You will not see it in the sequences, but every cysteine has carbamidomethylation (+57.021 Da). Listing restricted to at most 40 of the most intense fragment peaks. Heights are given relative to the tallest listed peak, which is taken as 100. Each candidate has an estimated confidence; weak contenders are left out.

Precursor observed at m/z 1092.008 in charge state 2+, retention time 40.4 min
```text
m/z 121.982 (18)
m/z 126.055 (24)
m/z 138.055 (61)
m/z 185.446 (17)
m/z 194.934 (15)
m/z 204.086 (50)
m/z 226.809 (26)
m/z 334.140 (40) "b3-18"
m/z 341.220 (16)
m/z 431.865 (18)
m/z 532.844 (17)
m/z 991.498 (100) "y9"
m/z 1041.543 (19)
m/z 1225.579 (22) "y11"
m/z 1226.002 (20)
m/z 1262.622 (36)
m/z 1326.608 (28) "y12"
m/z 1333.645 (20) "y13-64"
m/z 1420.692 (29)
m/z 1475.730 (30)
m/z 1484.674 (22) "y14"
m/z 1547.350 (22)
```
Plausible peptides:
- SYTVTFSATSM(+15.99)PSNTNVFGR, toss-up
Measured neutral mass: 2182.001 Da

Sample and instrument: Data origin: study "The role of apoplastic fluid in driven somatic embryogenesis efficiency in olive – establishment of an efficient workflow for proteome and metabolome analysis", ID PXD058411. Sample origin: Olea europaea subsp. europaea. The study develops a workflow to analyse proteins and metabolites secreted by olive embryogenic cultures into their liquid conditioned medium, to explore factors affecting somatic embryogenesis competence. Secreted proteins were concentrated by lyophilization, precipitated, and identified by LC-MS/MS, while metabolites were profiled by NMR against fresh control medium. Experimental condition: strain: cultivar Galega vulgar, embryogenic line; material: conditioned culture medium (secretome). Proteolysis was carried out with trypsin. Tandem mass spectra were obtained on Orbitrap Exploris 240.